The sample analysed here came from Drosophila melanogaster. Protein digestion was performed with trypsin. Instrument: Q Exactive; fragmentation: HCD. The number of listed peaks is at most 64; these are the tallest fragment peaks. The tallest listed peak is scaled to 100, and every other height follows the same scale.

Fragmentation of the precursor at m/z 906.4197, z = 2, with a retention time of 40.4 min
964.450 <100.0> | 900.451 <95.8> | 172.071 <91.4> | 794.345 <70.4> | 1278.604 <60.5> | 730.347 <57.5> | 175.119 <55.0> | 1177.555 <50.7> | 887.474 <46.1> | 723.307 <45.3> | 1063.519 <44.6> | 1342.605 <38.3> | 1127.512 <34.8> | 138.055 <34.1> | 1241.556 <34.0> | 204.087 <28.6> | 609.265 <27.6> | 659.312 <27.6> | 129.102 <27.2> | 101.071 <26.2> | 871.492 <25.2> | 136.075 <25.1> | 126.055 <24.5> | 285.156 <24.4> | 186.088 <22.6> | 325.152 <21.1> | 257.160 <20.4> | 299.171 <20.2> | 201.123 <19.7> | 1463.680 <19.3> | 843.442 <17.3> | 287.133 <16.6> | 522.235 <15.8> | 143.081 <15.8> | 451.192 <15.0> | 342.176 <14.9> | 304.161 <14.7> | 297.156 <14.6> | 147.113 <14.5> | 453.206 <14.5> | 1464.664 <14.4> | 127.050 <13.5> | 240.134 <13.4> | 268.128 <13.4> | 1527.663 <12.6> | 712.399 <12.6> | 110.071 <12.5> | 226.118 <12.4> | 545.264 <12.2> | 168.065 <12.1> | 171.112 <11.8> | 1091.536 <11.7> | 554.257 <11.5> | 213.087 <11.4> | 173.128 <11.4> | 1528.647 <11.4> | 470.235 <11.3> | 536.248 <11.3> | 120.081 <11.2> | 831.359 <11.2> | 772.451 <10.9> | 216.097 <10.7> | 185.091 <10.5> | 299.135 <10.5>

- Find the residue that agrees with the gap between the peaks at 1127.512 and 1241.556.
  The match is asparagine (N): gap 114.044, residue mass 114.043.

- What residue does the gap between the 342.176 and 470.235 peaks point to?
  The interval measures 128.059 and matches glutamine (Q), residue mass 128.059.

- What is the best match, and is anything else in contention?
  #1 GNIGQTNYGLANSAM[+15.9949]ER (prob. 99%)

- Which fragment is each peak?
  101.071 -> imm Q | 136.075 -> imm Y | 171.112 -> int IG | 172.071 -> b2 | 175.119 -> y1 | 186.088 -> int GQ | 216.097 -> int TN | 257.160 -> a3 | 268.128 -> b3-NH3 | 285.156 -> b3 | 287.133 -> y2-NH3 | 299.171 -> int IGQ | 304.161 -> y2 | 325.152 -> b4-NH3 | 342.176 -> b4 | 451.192 -> y3 | 453.206 -> b5-NH3 | 470.235 -> b5 | 522.235 -> y4 | 545.264 -> y5-CH4SO | 554.257 -> b6-NH3 | 609.265 -> y5 | 659.312 -> y6-CH4SO | 723.307 -> y6 | 730.347 -> y7-CH4SO | 794.345 -> y7 | 831.359 -> b8-NH3 | 900.451 -> y9-CH4SO | 964.450 -> y9 | 1063.519 -> y10-CH4SO | 1127.512 -> y10 | 1177.555 -> y11-CH4SO | 1241.556 -> y11 | 1278.604 -> y12-CH4SO | 1342.605 -> y12 | 1463.680 -> y14-CH4SO

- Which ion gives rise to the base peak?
  The peak at m/z 964.450 is y9: the last 9 residues (GLANSAMER), charge 1+.

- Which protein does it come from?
  Fatty acid synthase (FASN1, B7Z001), residues 2056 to 2072.

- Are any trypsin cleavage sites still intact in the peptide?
  None.